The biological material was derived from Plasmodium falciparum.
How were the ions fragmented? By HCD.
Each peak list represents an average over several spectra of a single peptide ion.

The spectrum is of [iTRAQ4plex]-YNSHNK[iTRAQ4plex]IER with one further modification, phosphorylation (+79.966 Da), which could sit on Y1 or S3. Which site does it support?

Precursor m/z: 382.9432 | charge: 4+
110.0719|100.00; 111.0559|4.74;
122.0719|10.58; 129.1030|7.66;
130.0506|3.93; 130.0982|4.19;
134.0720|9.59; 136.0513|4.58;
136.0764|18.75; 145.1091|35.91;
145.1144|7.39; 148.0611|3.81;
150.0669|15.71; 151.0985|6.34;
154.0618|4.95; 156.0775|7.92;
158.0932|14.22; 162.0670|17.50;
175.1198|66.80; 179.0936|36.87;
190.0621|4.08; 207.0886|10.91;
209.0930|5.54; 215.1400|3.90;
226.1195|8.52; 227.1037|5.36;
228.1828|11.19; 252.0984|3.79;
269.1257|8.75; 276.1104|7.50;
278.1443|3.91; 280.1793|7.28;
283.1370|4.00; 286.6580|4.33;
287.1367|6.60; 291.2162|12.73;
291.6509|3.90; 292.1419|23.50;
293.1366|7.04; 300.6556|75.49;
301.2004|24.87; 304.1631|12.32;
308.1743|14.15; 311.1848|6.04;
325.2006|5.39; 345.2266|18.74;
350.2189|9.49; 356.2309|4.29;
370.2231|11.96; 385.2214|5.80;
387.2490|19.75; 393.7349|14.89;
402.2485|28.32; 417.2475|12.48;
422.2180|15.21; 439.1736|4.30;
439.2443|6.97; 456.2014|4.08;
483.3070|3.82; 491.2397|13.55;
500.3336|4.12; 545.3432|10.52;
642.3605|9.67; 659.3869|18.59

Position of the modification: S3. Written out: [iTRAQ4plex]-YNS[Phospho]HNK[iTRAQ4plex]IER. A fit to b1 at 308.1743 and b2 at 422.2180 is obtained with S3 and not with Y1.

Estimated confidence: 0.99
Peak annotations:
imm(H): 110.0719
y1: 175.1198
whole tag: 145.1091
y5++: 402.2485
imm(Y): 136.0764
y4++: 345.2266
b2: 422.2180
y5-NH3++: 393.7349
y1-NH3: 158.0932
b1: 308.1743
b3-H3PO4: 491.2397
y3: 417.2475
y2: 304.1631
a1: 280.1793
y2-NH3: 287.1367
int NK[iTRAQ4plex]I: 500.3336